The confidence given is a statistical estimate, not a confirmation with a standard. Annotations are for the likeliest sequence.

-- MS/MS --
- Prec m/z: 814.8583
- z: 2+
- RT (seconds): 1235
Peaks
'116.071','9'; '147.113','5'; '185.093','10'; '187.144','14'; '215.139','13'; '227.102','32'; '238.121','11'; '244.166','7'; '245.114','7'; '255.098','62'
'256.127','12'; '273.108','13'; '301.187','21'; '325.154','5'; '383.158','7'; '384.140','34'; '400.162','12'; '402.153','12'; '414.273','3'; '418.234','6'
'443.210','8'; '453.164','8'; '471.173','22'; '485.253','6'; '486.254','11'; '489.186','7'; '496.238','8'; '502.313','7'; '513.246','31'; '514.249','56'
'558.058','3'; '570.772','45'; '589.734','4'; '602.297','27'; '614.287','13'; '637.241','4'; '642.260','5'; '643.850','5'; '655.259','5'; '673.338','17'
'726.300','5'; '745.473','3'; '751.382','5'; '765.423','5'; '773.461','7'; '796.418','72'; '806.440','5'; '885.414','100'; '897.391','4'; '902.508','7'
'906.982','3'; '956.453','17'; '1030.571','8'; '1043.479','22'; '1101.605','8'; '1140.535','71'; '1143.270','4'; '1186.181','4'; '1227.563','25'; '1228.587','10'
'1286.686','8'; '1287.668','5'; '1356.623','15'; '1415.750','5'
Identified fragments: 116.071 = a1, 147.113 = y1, 185.093 = int(SP), 238.121 = int(PSA-H2O), 244.166 = y2, 245.114 = a2, 255.098 = b2-H2O, 256.127 = int(PSA), 273.108 = b2, 384.140 = b3-H2O, 402.153 = b3, 443.210 = y8^2, 471.173 = b4-H2O, 489.186 = b4, 513.246 = y10-H2O^2, 570.772 = y11^2, 602.297 = y5, 614.287 = y12^2, 642.260 = int(PDAPTC[Carbamidomethyl]), 655.259 = b6-H2O, 673.338 = y6, 726.300 = b7-H2O, 885.414 = y8, 956.453 = y9, 1043.479 = y10, 1140.535 = y11, 1227.563 = y12, 1356.623 = y13
Best match: [Acetyl]-TEESPSAPDAPTC[Carbamidomethyl]PK 0.99
Elemental formula: C67H105N17O28S
Source protein: Procollagen C-endopeptidase enhancer 1 (PCOLCE, Q15113)
Position in protein: 306-320
Taxon: Homo sapiens

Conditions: Origin (species): Homo sapiens. The proteins had been digested by trypsin. Fragmentation | HCD.